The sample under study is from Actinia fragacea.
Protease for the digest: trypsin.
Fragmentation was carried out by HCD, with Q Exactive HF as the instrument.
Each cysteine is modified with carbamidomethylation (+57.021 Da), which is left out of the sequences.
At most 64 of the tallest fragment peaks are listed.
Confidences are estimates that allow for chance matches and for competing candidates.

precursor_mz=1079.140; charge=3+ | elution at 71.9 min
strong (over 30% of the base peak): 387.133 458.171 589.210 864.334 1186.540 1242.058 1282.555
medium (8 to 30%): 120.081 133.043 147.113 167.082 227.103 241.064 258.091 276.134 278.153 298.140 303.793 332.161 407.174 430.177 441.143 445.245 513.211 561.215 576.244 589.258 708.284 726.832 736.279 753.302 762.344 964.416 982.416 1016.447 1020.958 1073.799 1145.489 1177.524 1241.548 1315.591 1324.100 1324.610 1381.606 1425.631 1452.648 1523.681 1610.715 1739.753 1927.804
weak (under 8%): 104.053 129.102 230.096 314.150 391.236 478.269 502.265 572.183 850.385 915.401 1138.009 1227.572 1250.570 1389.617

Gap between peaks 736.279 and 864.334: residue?
For a gap of 128.055, the match is glutamine (Q), with residue mass 128.059.

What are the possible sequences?
- CPEAMFQPSFLGMESAGIHETCYNSIMK (0.99)

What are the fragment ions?
immonium M	104.053
immonium F	120.081
y1-H2O	129.102
a1	133.043
y1	147.113
int(PE)	227.103
a2	230.096
b2	258.091
int(FQ)	276.134
y2	278.153
int(PEA)	298.140
int(PSF-H2O)	314.150
int(PSF)	332.161
b3	387.133
y3	391.236
int(MFQ)	407.174
a4	430.177
int(PSFL)	445.245
b4	458.171
y4	478.269
int(PSFLG)	502.265
a5	561.215
int(PEAMF)	576.244
b5	589.210
a6	708.284
y12(2+)	726.832
b6	736.279
y13(2+)	762.344
b7	864.334
y7	915.401
y17(2+)	964.416
y8	1016.447
y18(2+)	1020.958
y20(2+)	1138.009
y9	1145.489
y21-H2O(2+)	1177.524
y21(2+)	1186.540
y22-H2O(2+)	1241.548
y22-NH3(2+)	1242.058
y22(2+)	1250.570
y10	1282.555
y23-NH3(2+)	1315.591
y23(2+)	1324.100
y23(2+) isotope	1324.610
y24(2+)	1389.617
y12	1452.648
y13	1523.681
y14	1610.715
y15	1739.753
y17	1927.804

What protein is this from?
Actin, cytoplasmic-like (LOC116301916, A0A6P8IJM9, Actinia tenebrosa), residues 258 to 285.

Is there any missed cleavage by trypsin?
It has none.

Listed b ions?
b2, b3, b4, b5, b6 and b7.

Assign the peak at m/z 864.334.
At m/z 864.334 the ion is b7, which denotes the first 7 residues (CPEAMFQ), charge 1+.